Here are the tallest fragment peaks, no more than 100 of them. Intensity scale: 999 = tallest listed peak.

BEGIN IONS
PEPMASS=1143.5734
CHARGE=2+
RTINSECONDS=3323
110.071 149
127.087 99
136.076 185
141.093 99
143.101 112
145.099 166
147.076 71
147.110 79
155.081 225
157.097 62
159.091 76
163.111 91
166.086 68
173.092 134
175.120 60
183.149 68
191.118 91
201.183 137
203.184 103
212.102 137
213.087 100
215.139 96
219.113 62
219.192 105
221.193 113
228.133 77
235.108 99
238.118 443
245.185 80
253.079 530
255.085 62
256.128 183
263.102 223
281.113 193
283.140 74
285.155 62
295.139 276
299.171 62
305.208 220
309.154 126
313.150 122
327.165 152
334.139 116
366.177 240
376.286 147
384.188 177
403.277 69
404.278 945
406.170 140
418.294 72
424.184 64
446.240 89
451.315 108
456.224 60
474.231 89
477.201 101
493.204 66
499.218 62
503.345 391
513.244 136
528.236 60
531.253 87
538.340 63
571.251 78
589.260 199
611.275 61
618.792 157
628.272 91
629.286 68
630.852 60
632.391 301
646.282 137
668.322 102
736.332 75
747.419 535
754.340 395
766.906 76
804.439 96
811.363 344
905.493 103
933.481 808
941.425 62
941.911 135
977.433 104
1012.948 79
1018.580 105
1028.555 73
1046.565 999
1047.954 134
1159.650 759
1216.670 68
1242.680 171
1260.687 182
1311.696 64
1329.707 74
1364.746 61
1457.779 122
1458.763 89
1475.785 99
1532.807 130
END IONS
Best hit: (itraq8)-VVEDGELITSQGPGTAFDF, probability 99%
Mods: an iTRAQ 8-plex tag on the N-terminus | Formula: C95[13C]7H156N23[15N]O35 | Calculated monoisotopic mass: 2285.1370 Da | Bond coverage: 14 of 18 | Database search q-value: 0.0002 | Stretches of unproven order: S10-Q11, P13-T15, A16-F17
Fragment matches: y1 +F = 166.086, y2 +D = 281.113, y4 +AF = 499.218, y7 +PGT = 754.340, y8 +G = 811.363, b1 +(itraq8)-V = 404.278, b2 +V = 503.345, b3 +E = 632.391, b4 +D = 747.419, b5 +G = 804.439, b6 +E = 933.481, b7 +L = 1046.565, b8 +I = 1159.650, b9 +T = 1260.687, b11 +SQ = 1475.785, b12 +G = 1532.807, y2-H2O = 263.102, y7-H2O = 736.332, b7-H2O = 1028.555, b9-H2O = 1242.680, b10-H2O = 1329.707, b11-H2O = 1457.779, b11-NH3 = 1458.763, a1 = 376.286, a6 = 905.493, internal GP-CO = 127.087, internal GP = 155.081, internal TA = 173.092, internal AF-CO = 191.118, internal GPG = 212.102, internal IT = 215.139, internal AF = 219.113, internal PGT-H2O = 238.118, internal PGT = 256.128, internal QGP = 283.140, internal GPGT = 313.150, internal PGTA = 327.165, internal AFD = 334.139, internal PGTAF = 474.231, internal PGTAFD = 589.260

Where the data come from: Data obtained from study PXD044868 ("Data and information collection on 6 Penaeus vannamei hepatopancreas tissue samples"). The sample originates from Penaeus vannamei. Recorded for this sample: material: hepatopancreas; treatment: white spot syndrome virus infection; time: 12 h post infection. Digestion of the proteins employed trypsin. The instrument in this experiment was Q Exactive HF.